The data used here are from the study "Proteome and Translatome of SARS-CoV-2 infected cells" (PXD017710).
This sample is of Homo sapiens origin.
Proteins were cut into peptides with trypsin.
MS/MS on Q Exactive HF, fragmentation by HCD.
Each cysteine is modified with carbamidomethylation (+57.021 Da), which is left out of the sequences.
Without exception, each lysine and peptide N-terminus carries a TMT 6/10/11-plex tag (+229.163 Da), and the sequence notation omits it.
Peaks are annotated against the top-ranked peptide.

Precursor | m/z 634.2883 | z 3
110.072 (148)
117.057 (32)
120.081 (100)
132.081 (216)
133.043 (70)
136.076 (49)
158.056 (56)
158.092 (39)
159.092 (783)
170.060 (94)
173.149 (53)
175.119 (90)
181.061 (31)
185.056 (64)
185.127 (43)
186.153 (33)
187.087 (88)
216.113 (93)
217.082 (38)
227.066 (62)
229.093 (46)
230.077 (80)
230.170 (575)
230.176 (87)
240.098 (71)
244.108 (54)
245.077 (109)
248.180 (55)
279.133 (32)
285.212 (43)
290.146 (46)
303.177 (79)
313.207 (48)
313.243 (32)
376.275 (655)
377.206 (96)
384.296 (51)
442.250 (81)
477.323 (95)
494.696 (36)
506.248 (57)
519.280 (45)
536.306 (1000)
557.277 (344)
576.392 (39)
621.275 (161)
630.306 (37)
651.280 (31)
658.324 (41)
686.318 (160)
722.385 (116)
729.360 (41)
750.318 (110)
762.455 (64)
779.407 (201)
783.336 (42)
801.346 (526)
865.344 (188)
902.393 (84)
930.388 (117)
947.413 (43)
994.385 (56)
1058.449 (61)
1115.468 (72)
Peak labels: y1 +K (376.275), y2 +C (536.306), y3 +W (722.385), y4 +G (779.407), b1 +M(+15.99) (377.206), b2 +E (506.248), b3 +D (621.275), b4 +E (750.318), b5 +D (865.344), b6 +E (994.385), y2-NH3 (519.280), b2-CH4SO (442.250), b3-CH4SO (557.277), b4-CH4SO (686.318), b5-CH4SO (801.346), b6-CH4SO (930.388), b7-CH4SO (1058.449), b8-CH4SO (1115.468), internal GW-CO (216.113), internal ED-CO (217.082), internal ED-H2O (227.066), internal GW (244.108), internal ED (245.077), Imm-C(cam) (133.043), Imm-W (159.092), tag ion (230.170)
Top hit: M(+15.99)EDEDEQGWCK
Assignment confidence: secure
Mods: oxidation on M1
Elemental formula: C73[13C]8H123N17[15N]2O29S2
Neutral mass: 1899.843 Da
Order not shown by the fragments: none